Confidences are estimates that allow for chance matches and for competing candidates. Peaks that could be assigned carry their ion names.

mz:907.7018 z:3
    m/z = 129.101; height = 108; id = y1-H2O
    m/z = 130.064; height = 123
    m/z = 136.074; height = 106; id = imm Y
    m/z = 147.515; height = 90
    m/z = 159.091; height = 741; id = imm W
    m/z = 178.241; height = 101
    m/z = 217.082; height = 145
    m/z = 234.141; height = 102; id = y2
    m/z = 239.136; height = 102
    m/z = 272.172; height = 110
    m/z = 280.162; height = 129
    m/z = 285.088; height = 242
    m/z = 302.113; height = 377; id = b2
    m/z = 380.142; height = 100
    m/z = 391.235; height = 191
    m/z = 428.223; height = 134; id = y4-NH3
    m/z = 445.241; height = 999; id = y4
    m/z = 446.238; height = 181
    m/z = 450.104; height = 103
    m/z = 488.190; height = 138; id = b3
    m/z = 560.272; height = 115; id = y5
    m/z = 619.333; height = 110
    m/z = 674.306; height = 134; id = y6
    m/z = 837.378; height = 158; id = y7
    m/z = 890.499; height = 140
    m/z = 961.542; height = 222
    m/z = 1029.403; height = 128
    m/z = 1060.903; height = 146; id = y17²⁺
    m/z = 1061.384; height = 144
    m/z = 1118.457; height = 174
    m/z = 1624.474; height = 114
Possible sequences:
1. WDWLDEFDKEDEEM[Oxidation]YNDPNSK, 90%
Chemical formula: C119H161N27O45S; Mass error: -0.9 ppm; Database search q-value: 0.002; Measured neutral mass: 2720.084 Da; Residues the ladder does not order: W1-D2, D5-M14, P18-N19, S20-K21

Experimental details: Conditions of this sample: organism: Saccharomyces cerevisiae. Protein digestion was performed with trypsin. The technique used to fragment the peptides was HCD.